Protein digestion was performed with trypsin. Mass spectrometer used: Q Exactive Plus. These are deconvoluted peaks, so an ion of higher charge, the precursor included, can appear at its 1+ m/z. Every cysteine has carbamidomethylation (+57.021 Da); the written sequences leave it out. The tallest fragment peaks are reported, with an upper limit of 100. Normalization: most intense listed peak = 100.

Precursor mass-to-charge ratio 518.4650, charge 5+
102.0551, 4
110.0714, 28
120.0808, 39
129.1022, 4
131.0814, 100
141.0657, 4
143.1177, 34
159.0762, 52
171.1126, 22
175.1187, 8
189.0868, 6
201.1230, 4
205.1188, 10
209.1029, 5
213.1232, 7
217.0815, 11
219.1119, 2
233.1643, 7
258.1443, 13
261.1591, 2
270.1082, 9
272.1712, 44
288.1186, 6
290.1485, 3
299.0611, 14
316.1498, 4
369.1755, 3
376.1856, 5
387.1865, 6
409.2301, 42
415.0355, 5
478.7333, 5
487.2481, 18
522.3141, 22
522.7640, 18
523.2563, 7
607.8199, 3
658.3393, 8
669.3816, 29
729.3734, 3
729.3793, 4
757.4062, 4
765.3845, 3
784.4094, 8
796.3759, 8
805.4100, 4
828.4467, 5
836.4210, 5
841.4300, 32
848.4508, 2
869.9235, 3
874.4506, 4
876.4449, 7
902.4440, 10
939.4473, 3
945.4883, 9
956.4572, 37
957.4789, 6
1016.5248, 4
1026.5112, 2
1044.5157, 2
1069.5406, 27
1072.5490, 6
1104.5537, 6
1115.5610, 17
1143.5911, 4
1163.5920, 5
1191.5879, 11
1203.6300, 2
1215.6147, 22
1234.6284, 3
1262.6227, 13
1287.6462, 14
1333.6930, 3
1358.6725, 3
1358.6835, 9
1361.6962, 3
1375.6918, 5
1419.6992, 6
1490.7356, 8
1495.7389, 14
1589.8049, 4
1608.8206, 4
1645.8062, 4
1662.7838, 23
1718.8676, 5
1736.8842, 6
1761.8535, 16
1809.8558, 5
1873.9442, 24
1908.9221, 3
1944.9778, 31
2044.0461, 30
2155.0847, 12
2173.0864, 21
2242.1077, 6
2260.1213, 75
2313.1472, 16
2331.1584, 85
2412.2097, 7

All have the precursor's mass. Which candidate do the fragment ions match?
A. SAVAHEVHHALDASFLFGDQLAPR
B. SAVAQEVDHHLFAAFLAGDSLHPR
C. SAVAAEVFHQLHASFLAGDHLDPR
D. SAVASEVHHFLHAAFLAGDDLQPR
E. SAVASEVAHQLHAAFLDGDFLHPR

Option E, SAVASEVAHQLHAAFLDGDFLHPR. Compare the matched b and y ions: 8 for A, 12 for B, 9 for C, 13 for D and 25 for E.

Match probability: 99%
Explained peaks: 102.0551 [immonium E] | 110.0714 [immonium H] | 120.0808 [immonium F] | 131.0814 [a2] | 141.0657 [b2-H2O] | 143.1177 [internal AV-CO] | 159.0762 [b2] | 171.1126 [internal AV] | 175.1187 [y1] | 189.0868 [internal SE-CO] | 205.1188 [y3++] | 209.1029 [internal AH] | 217.0815 [internal SE] | 219.1119 [internal AF] | 233.1643 [internal FL-CO] | 258.1443 [b3] | 261.1591 [internal FL] | 270.1082 [internal ASE-H2O] | 272.1712 [y2] | 288.1186 [internal ASE] | 290.1485 [internal AAF] | 316.1498 [internal SEV] | 376.1856 [internal FLD] | 387.1865 [internal VASE] | 409.2301 [y3] | 478.7333 [y8++] | 522.3141 [y4] | 669.3816 [y5] | 784.4094 [y6] | 841.4300 [y7] | 956.4572 [y8] | 1069.5406 [y9] | 1215.6147 [y22++] | 1287.6462 [y11] | 1358.6835 [y12] | 1495.7389 [y13] | 1608.8206 [y14] | 1718.8676 [y15-H2O] | 1736.8842 [y15] | 1873.9442 [y16] | 1944.9778 [y17] | 2044.0461 [y18] | 2155.0847 [y19-H2O] | 2173.0864 [y19] | 2242.1077 [y20-H2O] | 2260.1213 [y20] | 2313.1472 [y21-H2O] | 2331.1584 [y21] | 2412.2097 [y22-H2O]